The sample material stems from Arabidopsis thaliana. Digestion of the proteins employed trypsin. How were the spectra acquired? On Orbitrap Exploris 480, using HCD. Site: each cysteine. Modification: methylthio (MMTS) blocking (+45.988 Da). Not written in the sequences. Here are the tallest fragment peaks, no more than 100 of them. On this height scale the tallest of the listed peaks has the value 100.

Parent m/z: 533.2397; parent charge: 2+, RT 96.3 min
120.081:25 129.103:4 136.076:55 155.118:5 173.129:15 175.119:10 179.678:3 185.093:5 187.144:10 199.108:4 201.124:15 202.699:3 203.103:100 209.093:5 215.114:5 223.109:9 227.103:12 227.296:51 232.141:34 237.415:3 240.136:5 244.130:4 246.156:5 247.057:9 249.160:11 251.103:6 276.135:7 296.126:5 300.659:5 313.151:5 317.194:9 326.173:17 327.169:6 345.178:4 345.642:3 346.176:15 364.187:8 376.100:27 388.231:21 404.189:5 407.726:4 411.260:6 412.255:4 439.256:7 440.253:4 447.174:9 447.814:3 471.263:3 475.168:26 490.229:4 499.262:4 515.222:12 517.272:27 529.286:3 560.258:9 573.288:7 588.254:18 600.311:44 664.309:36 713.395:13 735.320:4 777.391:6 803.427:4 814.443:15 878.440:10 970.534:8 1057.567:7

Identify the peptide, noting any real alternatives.
#1 CPEVLFQPS (confident)

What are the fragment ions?
y2	203.10
b2	247.06
b3	376.10
b4	475.17
b5	588.25
b6	735.32
y2-H2O	185.09
y3-H2O	313.15
a4	447.17
a5	560.26
int PEV	326.17
int PEVL	439.26
immonium F	120.08

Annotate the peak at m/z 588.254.
Peak at m/z 588.254, assigned b5: the first 5 residues (CPEVL), charge 1+.

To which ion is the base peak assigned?
The signal at m/z 203.103 is annotated y2: the last 2 residues (PS), charge 1+.

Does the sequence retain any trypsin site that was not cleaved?
No.

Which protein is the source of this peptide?
Actin-7 (ACT7, P53492), residues 259 to 267 (other genes whose proteins hold it: 19).